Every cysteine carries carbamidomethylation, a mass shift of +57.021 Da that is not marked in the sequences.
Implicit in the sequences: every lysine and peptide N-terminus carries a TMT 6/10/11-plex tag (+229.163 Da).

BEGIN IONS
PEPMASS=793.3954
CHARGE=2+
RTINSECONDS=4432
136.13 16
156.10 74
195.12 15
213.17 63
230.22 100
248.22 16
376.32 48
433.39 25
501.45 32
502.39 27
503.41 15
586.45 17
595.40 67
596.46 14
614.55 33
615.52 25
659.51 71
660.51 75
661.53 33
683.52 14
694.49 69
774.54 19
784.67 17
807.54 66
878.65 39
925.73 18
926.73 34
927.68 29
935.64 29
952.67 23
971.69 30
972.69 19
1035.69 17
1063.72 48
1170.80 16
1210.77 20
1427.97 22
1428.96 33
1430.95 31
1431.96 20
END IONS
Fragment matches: immonium Y 136.13, y1 156.10, y2-H2O 195.12, y2 213.17, y3 376.32, b3 595.40, b3 isotope 596.46, b4 694.49, p-H2O^2+ 784.67, b5 807.54, b6 878.65, b7 935.64, a8 1035.69, b8 1063.72, b9 1210.77, b11 1430.95, b11 isotope 1431.96
First choice: YSDVIAGQFYGH
Est. probability: 0.99
PTMs: only the fixed ones | Elemental formula: C71[13C]4H105N16[15N]O21 | Explained intensity: 47% | Bonds covered: 9 of 11 | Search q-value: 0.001 | Order not shown by the fragments: Y1-D3

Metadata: Taxon: Homo sapiens. Proteins were digested with trypsin. Fragmentation by HCD; spectra measured on Orbitrap Fusion. Fragment m/z values are accurate only to about 0.5.